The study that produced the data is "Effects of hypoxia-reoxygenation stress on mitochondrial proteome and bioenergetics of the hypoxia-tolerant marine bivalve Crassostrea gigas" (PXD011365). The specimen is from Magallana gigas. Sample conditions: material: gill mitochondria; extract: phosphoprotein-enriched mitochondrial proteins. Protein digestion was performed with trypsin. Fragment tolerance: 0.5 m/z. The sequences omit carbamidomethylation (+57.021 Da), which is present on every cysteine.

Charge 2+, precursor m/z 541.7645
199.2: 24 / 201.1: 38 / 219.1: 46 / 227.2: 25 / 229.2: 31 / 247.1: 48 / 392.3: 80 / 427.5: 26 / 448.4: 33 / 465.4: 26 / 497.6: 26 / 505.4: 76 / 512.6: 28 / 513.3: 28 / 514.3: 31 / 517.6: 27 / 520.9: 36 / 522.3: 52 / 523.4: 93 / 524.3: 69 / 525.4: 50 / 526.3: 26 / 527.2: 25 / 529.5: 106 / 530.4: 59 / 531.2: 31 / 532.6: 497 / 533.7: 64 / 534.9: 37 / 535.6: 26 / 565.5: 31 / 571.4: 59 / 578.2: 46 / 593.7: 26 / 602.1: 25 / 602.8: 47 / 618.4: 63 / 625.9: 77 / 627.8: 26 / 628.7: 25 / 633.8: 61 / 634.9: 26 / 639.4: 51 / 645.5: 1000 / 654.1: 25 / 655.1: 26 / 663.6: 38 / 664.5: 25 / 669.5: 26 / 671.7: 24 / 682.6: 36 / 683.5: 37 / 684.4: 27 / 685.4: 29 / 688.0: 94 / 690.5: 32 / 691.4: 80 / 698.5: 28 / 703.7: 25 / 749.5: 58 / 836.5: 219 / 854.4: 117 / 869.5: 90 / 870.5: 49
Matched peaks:
m/z 392.3: y4
m/z 505.4: y5
m/z 618.4: y6
m/z 749.5: y7
m/z 836.5: y8
m/z 247.1: b2
m/z 578.2: b5
m/z 691.4: b6
m/z 229.2: b2-H2O
m/z 219.1: a2
m/z 532.6: precursor-H2O++
Putative peptide: DMSMLISASK
Probability correct: 0.99
Modified residues: none
Chemical formula: C44H79N11O16S2
Monoisotopic mass: 1081.5148 Da
Mass error: -0.3 ppm
Backbone bonds with an ion: 5 of 9
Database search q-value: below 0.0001
Neutral mass: 1081.514 Da